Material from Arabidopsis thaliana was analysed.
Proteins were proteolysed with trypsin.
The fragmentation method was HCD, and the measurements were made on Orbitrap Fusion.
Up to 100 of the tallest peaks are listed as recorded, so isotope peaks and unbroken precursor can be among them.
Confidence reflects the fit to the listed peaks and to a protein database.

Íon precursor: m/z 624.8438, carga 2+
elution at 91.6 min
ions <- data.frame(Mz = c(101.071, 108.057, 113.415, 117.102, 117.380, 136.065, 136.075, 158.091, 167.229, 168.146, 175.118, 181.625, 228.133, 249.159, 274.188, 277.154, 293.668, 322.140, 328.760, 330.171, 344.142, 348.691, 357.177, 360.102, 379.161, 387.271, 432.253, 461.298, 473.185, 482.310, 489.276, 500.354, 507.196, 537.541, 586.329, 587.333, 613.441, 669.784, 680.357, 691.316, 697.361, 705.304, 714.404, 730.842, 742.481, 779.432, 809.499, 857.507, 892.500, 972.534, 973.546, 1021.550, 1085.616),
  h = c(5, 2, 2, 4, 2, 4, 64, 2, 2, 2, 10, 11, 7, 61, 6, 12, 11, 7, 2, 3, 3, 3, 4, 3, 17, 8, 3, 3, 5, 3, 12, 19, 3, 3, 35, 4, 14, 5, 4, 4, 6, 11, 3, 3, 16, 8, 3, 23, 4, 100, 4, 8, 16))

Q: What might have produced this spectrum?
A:
1) YLDDEILIVR, probability 99%

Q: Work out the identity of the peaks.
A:
* 175.12 = y1
* 274.19 = y2
* 387.27 = y3
* 500.35 = y4
* 613.44 = y5
* 742.48 = y6
* 857.51 = y7
* 972.53 = y8
* 1085.62 = y9
* 277.15 = b2
* 158.09 = y1-NH3
* 249.16 = a2
* 344.14 = int LDD
* 360.10 = int DDE
* 473.19 = int LDDE
* 136.08 = immonium Y